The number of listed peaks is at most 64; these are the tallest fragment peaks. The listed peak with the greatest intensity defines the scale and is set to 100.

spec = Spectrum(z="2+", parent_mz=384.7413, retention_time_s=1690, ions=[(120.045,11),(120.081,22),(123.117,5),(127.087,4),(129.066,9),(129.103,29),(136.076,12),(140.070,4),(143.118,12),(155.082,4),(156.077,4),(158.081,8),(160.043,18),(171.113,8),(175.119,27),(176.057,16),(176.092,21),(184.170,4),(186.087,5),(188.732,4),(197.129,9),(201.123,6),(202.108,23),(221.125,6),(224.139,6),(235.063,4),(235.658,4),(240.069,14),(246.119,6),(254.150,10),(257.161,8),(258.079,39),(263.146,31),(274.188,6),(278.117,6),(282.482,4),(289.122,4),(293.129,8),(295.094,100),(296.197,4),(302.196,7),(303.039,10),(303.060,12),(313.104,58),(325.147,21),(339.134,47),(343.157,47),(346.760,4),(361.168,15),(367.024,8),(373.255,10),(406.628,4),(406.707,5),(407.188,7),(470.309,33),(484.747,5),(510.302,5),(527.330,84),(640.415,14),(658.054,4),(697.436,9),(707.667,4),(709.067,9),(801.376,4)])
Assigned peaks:
  175.119 y1+
  274.188 y2+
  373.255 y3+
  470.309 y4+
  235.658 y4++
  527.330 y5+
  640.415 y6+
  697.436 y7+
  129.066 b2+
  257.161 y2-NH3+
  510.302 y5-NH3+
  224.139 b3-H2O+
  254.150 internal GPV
  296.197 internal PVV
Putative IDs:
- AGLGPVVR (confidence 0.99)
Chemical formula: C34H61N11O9; Bond coverage: 7 of 7; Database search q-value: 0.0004; Protein match: Insulin-like growth factor-binding protein 3 (IGFBP3, P17936); Taxon: Homo sapiens; Precursor neutral mass: 767.468 Da; Cleavage: one end was not made by the enzyme

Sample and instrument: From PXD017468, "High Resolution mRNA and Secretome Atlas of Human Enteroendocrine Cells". Sample from Homo sapiens. The sample: material: organoid conditioned medium; treatment: forskolin; dose: 10 µM; time: 24 h secretion after 5 days differentiation; extract: 10 kDa filtrate, endogenous peptides. enzyme=trypsin. For these measurements the instrument was Q Exactive HF and fragmentation was done by HCD.